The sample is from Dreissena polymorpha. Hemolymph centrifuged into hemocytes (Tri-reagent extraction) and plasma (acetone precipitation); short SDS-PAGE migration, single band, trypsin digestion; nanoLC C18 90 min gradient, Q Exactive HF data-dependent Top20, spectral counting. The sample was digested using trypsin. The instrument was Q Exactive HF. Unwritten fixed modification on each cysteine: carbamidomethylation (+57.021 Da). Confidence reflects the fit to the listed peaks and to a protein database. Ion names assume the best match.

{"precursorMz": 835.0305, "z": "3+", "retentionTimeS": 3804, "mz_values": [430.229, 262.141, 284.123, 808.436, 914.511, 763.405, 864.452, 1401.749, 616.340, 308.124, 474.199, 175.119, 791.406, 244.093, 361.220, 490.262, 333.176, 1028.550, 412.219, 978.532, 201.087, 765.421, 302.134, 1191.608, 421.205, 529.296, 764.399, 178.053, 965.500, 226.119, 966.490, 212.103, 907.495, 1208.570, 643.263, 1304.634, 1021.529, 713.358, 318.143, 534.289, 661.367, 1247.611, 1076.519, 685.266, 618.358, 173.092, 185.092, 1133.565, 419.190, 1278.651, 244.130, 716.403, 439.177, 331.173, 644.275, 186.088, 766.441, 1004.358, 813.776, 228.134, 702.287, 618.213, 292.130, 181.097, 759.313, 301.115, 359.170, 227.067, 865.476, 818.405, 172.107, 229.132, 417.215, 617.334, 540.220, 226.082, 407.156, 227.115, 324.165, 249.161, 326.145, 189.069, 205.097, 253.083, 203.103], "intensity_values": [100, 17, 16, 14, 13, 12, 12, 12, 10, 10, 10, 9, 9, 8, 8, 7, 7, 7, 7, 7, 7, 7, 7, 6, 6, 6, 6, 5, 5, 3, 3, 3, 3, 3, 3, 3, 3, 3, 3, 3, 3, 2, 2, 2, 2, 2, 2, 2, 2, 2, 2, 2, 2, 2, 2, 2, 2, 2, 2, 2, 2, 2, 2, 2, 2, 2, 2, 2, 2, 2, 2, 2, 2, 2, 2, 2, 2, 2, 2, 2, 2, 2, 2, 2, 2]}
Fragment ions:
185.092  internal TT-H2O
189.069  b2
203.103  internal TT
205.097  internal GF
212.103  internal GGP
244.093  internal QD
244.130  y2-H2O
262.141  y2
284.123  internal PAD
292.130  internal YQ
333.176  y3
359.170  internal PGGF
407.156  internal YQD
412.219  y4-H2O
430.229  y4
439.177  b6-H2O
474.199  internal PGGFD
529.296  y5
616.340  y6
643.263  b8-H2O
763.405  y7
864.452  y8
965.500  y9
1076.519  y10-NH3
1208.570  y11
Ranking:
1. GMGGPGGFDGGNYQDQTTFSVPADK: 90%
PTMs: none
Calculated monoisotopic mass: 2502.0758 Da
Intensity explained: 51%
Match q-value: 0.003
Taxon: Dreissena polymorpha
Measured neutral mass: 2502.070 Da